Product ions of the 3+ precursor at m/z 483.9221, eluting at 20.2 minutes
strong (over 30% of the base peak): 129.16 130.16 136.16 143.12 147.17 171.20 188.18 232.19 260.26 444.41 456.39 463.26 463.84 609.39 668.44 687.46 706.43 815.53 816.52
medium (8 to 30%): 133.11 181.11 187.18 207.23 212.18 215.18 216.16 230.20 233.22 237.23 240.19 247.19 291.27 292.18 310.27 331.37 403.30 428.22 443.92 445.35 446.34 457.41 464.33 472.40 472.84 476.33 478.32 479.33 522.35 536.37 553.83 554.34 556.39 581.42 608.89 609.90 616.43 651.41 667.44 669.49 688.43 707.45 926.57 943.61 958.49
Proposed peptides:
  NTQYQFSHIAIK: 99%
Mods: none
Theoretical neutral mass: 1448.7412 Da
Precursor mass error: +2.2 ppm
Backbone bonds with an ion: 9 of 11
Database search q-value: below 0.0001
Precursor neutral mass: 1448.744 Da
Explained peaks: y1-H2O 129.16; immonium Y 136.16; y1 147.17; a2 188.18; b2 216.16; y2 260.26; y5++ 291.27; y3 331.37; y4 444.41; y4 isotope 445.35; y8++ 472.40; y9++ 553.83; y5 581.42; y6-NH3 651.41; y6 or y11++ 668.44; y7 815.53; y8-NH3 926.57; y8 943.61

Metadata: Biological source: Nitrosopumilus maritimus SCM1. Sample conditions: strain: SCM1; material: whole cells; medium: trace metal clean medium with 1 mM ammonia. The protease here was trypsin. The mass spectrometer used for acquisition was Orbitrap Fusion. Low-resolution MS/MS; allow 0.5 m/z on fragment masses.